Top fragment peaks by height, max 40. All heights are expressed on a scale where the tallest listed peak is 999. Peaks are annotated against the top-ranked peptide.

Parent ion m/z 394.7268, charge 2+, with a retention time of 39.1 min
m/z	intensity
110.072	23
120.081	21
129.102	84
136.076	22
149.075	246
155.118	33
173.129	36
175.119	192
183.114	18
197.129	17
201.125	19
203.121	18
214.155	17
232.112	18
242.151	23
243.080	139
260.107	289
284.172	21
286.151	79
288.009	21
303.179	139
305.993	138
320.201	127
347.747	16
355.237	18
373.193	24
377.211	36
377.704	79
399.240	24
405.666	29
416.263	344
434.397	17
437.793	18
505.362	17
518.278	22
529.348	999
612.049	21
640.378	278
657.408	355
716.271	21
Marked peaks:
y1 +R: 175.119
y2 +Q: 303.179
y3 +L: 416.263
y4 +I: 529.348
y5 +Q: 657.408
b2 +MQ: 260.107
b3 +I: 373.193
y2-NH3: 286.151
y3-NH3: 399.240
y5-NH3: 640.378
b2-NH3: 243.080
a2: 232.112
internal QI-CO: 214.155
internal QI: 242.151
internal QIL: 355.237
Best candidate: MQILQR
Match confidence: 65%
Next best: MQLLQR [35%]
The sequence fits with Ile and with Leu.
Precursor neutral mass: 787.439 Da

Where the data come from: The sample originates from Homo sapiens. Digested with trypsin. Note that fragmentation was by HCD.